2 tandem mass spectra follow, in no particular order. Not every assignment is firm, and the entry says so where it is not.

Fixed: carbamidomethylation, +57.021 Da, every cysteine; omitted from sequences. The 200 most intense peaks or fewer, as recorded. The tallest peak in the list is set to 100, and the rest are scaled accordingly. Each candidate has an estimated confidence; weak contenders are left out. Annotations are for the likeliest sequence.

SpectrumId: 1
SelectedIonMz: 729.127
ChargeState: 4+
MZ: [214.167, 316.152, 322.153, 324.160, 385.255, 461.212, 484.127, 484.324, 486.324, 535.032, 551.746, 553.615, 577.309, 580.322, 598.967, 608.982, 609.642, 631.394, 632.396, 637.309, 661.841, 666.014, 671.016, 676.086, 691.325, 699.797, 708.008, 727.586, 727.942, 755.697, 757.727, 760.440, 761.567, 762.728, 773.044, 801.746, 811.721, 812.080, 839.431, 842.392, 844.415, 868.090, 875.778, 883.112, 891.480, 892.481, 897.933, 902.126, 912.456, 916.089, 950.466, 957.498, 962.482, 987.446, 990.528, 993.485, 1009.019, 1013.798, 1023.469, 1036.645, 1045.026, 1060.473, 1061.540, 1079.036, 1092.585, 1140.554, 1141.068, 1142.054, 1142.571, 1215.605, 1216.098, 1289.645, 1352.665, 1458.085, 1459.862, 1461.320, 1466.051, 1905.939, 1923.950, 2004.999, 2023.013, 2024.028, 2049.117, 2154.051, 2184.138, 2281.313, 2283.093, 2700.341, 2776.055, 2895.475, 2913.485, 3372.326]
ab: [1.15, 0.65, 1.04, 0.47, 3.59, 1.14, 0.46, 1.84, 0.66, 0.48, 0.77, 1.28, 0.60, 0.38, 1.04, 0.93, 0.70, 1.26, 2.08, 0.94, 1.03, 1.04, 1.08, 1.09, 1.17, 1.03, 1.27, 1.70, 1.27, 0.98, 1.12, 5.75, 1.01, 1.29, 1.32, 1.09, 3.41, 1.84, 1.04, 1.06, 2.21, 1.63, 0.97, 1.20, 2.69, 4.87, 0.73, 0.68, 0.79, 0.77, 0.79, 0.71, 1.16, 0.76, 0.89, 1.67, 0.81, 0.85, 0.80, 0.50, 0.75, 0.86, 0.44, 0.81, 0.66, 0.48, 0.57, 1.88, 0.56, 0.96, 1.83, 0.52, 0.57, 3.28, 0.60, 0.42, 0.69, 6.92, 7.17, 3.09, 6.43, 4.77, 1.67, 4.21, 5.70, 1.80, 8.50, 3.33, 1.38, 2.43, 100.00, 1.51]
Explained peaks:
mz,ion
385.255,y3 +LPR
484.324,y4 +V
631.394,y5 +F
760.440,y6 +E
891.480,y7 +M
868.090,y21+++
676.086,y22++++ +V
661.841,b11++
1923.950,b16
962.482,b16++
2023.013,b17 +V
2154.051,b18 +M
2283.093,b19 +E
1142.054,b19++
1905.939,b16-H2O
2004.999,b17-H2O
2913.485,precursor
2024.028,b17 13C
Rank 1: IVVHKESGEK[+86.0368]EEHSFTVMEFVLPR
Reliability: outside chance
Other possibilities: IVVHK[+86.0368]ESGEKEEHSFTVMEFVLPR [outside chance]

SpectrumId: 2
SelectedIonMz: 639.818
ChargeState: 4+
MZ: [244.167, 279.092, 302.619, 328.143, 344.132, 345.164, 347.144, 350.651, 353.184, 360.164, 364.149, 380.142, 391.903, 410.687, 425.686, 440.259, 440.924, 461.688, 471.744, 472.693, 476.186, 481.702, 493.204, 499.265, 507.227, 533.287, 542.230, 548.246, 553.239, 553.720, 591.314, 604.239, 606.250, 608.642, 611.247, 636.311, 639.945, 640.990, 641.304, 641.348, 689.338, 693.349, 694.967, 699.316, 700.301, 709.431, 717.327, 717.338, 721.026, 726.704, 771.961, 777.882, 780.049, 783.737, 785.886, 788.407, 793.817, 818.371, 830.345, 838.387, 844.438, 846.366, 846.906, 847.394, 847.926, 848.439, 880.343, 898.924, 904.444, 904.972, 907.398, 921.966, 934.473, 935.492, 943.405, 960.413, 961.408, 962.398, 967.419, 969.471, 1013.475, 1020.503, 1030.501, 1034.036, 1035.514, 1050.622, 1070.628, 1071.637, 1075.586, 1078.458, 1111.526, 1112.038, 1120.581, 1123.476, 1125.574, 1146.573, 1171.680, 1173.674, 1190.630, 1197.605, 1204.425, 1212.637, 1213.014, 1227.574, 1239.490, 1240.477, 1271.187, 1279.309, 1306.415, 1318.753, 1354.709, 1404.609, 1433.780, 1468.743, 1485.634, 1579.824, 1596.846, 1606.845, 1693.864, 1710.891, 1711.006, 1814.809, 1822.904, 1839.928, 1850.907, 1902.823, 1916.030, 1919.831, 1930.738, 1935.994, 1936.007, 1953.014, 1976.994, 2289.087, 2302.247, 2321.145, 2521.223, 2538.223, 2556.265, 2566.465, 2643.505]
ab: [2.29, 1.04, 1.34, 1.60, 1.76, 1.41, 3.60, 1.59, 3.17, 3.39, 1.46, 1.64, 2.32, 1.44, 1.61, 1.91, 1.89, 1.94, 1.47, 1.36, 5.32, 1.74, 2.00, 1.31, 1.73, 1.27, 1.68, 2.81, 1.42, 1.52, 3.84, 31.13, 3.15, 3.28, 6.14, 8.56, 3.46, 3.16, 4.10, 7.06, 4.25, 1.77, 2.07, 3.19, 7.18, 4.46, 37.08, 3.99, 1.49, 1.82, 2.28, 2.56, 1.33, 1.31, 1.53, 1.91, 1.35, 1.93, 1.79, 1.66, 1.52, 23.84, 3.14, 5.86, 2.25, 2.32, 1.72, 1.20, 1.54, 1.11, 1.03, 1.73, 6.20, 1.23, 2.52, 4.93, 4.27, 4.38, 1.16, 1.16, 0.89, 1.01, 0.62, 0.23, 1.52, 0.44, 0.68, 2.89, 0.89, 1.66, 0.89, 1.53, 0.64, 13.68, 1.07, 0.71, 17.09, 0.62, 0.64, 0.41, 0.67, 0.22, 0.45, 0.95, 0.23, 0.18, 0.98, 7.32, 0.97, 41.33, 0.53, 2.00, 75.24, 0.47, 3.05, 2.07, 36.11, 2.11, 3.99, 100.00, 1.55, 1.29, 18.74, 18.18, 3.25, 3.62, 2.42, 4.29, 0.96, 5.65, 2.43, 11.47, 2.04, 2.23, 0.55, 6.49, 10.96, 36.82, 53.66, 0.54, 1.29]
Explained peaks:
mz,ion
244.167,y2 +PK
709.431,y6
1070.628,y8 +K[+86.0368]F
1171.680,y9 +T
1318.753,y10 +F
440.259,y10+++
1433.780,y11 +D
1596.846,y12 +Y
1710.891,y13 +N
1839.928,y14 +E
1953.014,y15 +L
347.144,b3 +AM[+15.9949]Q
476.186,b4 +E
604.239,b5 +Q
717.327,b6 +L
846.366,b7 +E
960.413,b8 +N
1123.476,b9 +Y
1579.824,y12-NH3
1693.864,y13-NH3
1822.904,y14-NH3
1935.994,y15-NH3
2321.145,y18-NH3
699.316,b6-H2O
700.301,b6-NH3
818.371,a7
2556.265,precursor
364.149,int DFT
499.265,int K[+86.0368]FH
961.408,b8 13C
Rank 1: AM[+15.9949]QEQLENYDFTK[+86.0368]FHSLKPK
Reliability: probable
Mods: oxidation on M2 and hydroxyisobutyrylation on K13; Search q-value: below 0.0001; From protein: EH domain-containing protein 4 (Ehd4, Q9EQP2); Taxon: Mus musculus

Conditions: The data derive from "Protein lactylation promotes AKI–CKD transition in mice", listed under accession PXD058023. The sample originates from Mus musculus. Kidney tissue ground in liquid nitrogen and lysed in 8 M urea with deacetylase inhibitors (NAM, TSA). Proteins reduced with DTT, alkylated with iodoacetamide and digested with trypsin. Lactyl-lysine peptides enriched, analysed by LC-MS/MS on a timsTOF Pro. The enzyme used for digestion was trypsin. The data come from timsTOF Pro. Fragments with a clear isotope pattern were recalculated as singly charged ions.